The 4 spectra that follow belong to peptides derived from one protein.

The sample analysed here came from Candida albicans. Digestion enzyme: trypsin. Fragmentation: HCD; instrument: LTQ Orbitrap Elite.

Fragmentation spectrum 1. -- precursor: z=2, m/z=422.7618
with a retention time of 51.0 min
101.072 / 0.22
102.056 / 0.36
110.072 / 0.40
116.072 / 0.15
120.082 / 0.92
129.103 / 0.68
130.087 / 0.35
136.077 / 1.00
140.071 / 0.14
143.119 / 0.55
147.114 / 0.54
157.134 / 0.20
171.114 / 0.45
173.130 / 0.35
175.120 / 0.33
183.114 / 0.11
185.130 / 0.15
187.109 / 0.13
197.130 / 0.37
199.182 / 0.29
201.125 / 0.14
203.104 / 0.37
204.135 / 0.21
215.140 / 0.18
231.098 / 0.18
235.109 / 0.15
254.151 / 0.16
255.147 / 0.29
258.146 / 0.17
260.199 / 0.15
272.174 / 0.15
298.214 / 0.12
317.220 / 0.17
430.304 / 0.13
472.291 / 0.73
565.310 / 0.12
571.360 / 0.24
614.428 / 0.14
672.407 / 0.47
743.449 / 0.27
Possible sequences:
* TEAIILGK [99%]
What each peak is: {"imm(E)": 102.056, "y1-H2O": 129.103, "y1-NH3": 130.087, "y1": 147.114, "y2-NH3": 187.109, "a2": 203.104, "y2": 204.135, "b2": 231.098, "y3": 317.220, "y4": 430.304, "y6": 614.428}

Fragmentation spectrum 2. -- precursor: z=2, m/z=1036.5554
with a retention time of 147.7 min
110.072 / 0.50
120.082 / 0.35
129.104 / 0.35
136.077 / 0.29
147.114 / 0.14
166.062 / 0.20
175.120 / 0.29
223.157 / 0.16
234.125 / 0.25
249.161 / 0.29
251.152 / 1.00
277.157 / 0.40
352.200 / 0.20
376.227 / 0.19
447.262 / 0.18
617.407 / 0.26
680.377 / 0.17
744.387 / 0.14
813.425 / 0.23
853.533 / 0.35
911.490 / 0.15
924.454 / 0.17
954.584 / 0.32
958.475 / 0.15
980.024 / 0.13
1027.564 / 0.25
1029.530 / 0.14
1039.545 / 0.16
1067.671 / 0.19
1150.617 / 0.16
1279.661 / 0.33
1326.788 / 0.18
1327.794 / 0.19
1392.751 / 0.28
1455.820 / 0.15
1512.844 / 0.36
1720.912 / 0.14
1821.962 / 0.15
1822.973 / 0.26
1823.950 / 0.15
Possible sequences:
* LHTTNLIELLKEEFSER [99%]
What each peak is: {"imm(H)": 110.072, "imm(F)": 120.082, "y1": 175.120, "a2": 223.157, "b2": 251.152, "b3": 352.200, "b6": 680.377, "y15++": 911.490, "y7": 924.454, "y16++": 980.024, "precursor-H2O++": 1027.564, "y9": 1150.617, "y10": 1279.661, "y11": 1392.751, "y14": 1720.912, "y15": 1821.962, "y15 13C": 1822.973}

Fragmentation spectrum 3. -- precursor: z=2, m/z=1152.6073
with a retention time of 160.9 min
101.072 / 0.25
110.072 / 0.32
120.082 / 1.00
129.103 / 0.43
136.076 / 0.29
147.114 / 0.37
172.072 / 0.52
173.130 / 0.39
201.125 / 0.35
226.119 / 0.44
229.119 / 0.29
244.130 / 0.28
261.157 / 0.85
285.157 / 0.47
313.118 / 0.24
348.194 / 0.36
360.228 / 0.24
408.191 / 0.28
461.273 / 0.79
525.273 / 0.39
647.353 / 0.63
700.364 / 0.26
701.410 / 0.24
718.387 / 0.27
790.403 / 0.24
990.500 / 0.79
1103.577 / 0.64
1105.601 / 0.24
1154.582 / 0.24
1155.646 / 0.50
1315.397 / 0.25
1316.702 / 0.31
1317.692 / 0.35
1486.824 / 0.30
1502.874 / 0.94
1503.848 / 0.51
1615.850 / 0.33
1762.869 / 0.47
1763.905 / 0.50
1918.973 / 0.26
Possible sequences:
* GNLTGVFEGLNVLGNTAWTVNK [99%]
What each peak is: {"imm(F)": 120.082, "y1-H2O": 129.103, "y1": 147.114, "b2": 172.072, "int TV-CO": 173.130, "int TV": 201.125, "y2-NH3": 244.130, "y2": 261.157, "b3": 285.157, "y3": 360.228, "y4": 461.273, "b6-NH3": 525.273, "y5": 647.353, "y6": 718.387, "y9": 990.500, "y12": 1316.702, "y15": 1615.850}

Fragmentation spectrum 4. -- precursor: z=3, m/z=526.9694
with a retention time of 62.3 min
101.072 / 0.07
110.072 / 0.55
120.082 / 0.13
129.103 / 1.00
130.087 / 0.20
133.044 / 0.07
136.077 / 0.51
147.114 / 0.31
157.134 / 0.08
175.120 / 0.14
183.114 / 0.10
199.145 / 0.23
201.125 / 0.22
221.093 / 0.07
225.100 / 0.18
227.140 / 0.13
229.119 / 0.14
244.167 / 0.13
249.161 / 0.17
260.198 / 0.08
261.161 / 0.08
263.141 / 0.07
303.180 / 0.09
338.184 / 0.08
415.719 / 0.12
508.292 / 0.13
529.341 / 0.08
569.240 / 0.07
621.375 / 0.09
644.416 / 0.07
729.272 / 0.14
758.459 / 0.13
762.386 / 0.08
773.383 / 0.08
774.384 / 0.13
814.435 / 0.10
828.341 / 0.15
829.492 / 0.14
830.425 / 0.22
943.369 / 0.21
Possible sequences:
* HSLLGLKPDSEAALK [99%]
What each peak is: {"imm(H)": 110.072, "y1-H2O": 129.103, "y1-NH3": 130.087, "y1": 147.114, "b2": 225.100, "y2": 260.198, "b3": 338.184, "y8++": 415.719, "b5": 508.292, "b6": 621.375, "b8-NH3": 829.492, "y8": 830.425}

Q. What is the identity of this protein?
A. DNA-directed RNA polymerase (RPO41, A0A1D8PCA4).

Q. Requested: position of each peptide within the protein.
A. TEAIILGK (193-200), HSLLGLKPDSEAALK (310-324), GNLTGVFEGLNVLGNTAWTVNK (673-694), LHTTNLIELLKEEFSER (1165-1181).

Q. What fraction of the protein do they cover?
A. The covered part amounts to 62 of 1300 residues (5%).